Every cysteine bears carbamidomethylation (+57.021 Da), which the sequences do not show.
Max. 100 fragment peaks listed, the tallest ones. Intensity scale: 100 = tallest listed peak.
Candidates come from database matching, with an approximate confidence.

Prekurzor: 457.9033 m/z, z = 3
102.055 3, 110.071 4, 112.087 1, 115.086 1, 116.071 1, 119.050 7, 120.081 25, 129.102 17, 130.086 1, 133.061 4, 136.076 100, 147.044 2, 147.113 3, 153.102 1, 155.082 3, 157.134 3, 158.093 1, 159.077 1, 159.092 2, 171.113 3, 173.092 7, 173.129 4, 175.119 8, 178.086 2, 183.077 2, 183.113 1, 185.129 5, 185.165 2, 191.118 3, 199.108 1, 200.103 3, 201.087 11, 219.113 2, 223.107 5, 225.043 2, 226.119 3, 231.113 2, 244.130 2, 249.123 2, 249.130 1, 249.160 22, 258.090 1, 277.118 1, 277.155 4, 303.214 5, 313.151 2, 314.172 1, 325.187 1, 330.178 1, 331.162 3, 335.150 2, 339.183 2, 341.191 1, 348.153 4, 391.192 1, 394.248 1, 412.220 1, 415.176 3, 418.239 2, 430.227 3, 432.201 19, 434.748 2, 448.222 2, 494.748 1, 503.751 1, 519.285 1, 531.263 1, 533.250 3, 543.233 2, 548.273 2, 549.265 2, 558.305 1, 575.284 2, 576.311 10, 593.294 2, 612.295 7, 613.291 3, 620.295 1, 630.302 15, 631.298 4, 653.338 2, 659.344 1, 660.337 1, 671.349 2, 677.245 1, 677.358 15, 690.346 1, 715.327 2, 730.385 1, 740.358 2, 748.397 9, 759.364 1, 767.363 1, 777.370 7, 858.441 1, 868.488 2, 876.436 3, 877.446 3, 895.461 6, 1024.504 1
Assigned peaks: imm. E 102.055, imm. R-17 112.087, imm. F 120.081, y1-18 129.102, y1-17 130.086, imm. Y 136.076, y1 147.113, AT-18 internal 155.082, LA-28 internal 157.134, TG internal 159.077, AT internal 173.092, AE-18 internal 183.077, LA internal 185.129, FA-28 internal 191.118, AE internal 201.087, FA internal 219.113, EF-28 internal 249.123, a2 249.160, EF internal 277.118, b2 277.155, y2 303.214, LAE internal 314.172, b3-18 330.178, ATGT internal 331.162, y6^2 339.183, AEF internal 348.153, y3 418.239, y9-18^2 503.751, y4 519.285, y10^2 548.273, y5-18 558.305, y5 576.311, b11^2 613.291, y6-18 659.344, y6-17 660.337, y6 677.358, y7-18 730.385, y7 748.397, y8-18 877.446, y8 895.461, y9 1024.504
Ranked matches:
  YLAEFATGTDRK 99%
PTMs: none
Molecular formula: C61H94N16O20
Theoretical neutral mass: 1370.6830 Da
Error: +3.7 ppm
Explained intensity: 63%
Source protein: 14-3-3 protein epsilon (RRG08_027226, A0AAE1DMM1)
Species: Elysia crispata
Observed mass: 1370.688 Da
Order not fixed by the main ion series: Y1-L2

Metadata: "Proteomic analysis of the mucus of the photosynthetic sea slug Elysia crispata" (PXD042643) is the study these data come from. The sample originates from Elysia crispata. Experimental condition: material: mucus; time: adult. Enzyme: trypsin. These are HCD spectra acquired on Q Exactive.